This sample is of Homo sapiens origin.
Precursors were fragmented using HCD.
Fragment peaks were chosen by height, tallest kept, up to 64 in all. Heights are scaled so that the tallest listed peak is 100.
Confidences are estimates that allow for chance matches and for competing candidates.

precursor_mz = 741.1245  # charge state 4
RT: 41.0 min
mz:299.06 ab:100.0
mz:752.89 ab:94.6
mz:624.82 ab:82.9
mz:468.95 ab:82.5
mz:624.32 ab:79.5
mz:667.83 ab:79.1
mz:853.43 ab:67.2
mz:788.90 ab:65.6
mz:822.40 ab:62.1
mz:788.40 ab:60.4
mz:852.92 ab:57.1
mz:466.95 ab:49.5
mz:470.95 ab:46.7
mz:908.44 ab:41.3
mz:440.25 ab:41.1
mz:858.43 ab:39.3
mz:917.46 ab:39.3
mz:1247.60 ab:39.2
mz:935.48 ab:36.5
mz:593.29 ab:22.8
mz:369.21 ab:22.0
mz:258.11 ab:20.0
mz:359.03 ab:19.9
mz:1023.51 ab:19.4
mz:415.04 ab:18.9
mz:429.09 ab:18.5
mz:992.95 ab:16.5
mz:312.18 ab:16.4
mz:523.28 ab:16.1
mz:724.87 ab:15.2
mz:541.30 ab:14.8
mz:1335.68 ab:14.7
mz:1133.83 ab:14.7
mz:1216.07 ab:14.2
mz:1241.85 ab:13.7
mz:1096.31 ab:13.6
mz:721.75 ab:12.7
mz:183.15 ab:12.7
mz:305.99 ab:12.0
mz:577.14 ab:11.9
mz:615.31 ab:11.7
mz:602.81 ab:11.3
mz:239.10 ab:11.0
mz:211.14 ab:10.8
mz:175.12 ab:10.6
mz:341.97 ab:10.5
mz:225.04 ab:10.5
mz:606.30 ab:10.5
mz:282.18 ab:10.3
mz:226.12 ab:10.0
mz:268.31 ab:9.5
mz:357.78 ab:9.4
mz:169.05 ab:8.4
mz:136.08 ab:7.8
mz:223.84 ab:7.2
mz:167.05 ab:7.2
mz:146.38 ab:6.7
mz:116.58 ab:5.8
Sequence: ASPLATSTTADIQEAGLSPQSLQTSGHHR
Assignment confidence: 90%
PTMs: none; Formula: C123H201N39O46; Error: +3.4 ppm; Source protein: Aurora kinase A- and ninein-interacting protein (AUNIP, Q9H7T9); Taxon: Homo sapiens; Residues the ladder does not order: A1-L4, S7-Q13, G16-L17, P19-S21, Q23-T24, S25-H27
Assignments:
- y1+, 175.12
- int. PL-CO, 183.15
- int. PL, 211.14
- int. QE, 258.11
- int. PLA, 282.18
- y2+, 312.18
- b4+, 369.21
- b5+, 440.25
- b6-H2O+, 523.28
- b6+, 541.30
- y5+, 593.29
- y11-H2O++, 615.31
- y11++, 624.32
- y11++ 13C, 624.82
- y12++, 667.83
- y14++, 752.89
- y15++, 788.40
- y15++ 13C, 788.90
- y7+, 822.40
- y16++, 852.92
- y16++ 13C, 853.43
- y17-NH3++, 908.44
- y8-H2O+, 917.46
- y8+, 935.48